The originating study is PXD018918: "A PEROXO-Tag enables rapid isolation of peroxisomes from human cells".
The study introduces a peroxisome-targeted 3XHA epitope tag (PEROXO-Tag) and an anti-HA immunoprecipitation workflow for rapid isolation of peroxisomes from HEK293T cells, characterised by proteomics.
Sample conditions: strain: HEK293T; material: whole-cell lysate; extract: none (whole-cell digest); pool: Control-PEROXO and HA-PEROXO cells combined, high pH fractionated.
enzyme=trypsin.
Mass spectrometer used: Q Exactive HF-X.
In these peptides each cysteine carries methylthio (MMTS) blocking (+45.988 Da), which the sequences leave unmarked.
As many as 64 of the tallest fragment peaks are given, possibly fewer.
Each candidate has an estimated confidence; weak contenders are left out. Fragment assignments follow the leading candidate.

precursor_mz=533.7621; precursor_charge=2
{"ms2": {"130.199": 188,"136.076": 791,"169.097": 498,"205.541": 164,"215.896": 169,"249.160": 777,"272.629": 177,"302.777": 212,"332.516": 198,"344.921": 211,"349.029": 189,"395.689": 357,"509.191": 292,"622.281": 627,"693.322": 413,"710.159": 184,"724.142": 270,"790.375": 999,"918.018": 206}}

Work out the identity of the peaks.
136.076 immonium Y | 169.097 int(PA) | 249.160 a2 | 395.689 y7++ | 509.191 y4 | 622.281 y5 | 693.322 y6 | 790.375 y7

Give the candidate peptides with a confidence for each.
- YLPALQGCR (confidence 99%)